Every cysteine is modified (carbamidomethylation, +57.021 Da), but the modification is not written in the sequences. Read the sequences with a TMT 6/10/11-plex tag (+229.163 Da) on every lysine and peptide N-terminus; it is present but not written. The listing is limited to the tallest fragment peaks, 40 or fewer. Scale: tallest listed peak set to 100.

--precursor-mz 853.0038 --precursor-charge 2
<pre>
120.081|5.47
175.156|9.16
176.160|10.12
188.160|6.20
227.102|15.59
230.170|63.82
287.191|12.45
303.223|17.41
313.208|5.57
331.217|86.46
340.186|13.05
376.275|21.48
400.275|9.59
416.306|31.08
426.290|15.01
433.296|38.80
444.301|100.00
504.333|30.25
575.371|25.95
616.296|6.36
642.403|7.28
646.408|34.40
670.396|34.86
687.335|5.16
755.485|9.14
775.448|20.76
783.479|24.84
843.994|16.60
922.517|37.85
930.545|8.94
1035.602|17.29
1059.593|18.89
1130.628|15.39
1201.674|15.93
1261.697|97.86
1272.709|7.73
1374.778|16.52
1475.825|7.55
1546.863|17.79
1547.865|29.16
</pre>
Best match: TLPEIFEAAAGK (near certain, 99%)
Modifications: only the fixed ones | Formula: C73[13C]8H131N15[15N]2O22 | Matched intensity: 89% | Backbone bonds with an ion: 10 of 11 | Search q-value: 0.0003
Fragment annotation: 120.081 = Imm-F | 227.102 = int. PE | 230.170 = cleaved tag | 303.223 = a1 | 331.217 = b1 | 340.186 = int. LPE | 376.275 = y1 | 416.306 = a2 | 426.290 = b2-H2O | 433.296 = y2 | 444.301 = b2 | 504.333 = y3 | 575.371 = y4 | 616.296 = int. PEIFE | 642.403 = a4 | 646.408 = y5 | 670.396 = b4 | 687.335 = int. PEIFEA | 755.485 = a5 | 775.448 = y6 | 783.479 = b5 | 843.994 = precursor-H2O^2+ | 922.517 = y7 | 930.545 = b6 | 1035.602 = y8 | 1059.593 = b7 | 1130.628 = b8 | 1201.674 = b9 | 1261.697 = y10 | 1272.709 = b10 | 1374.778 = y11

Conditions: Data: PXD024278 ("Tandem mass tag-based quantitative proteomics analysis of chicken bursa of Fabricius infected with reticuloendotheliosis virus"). Organism: Gallus gallus. The protease used was trypsin. Run on Q Exactive Plus, fragmented with HCD.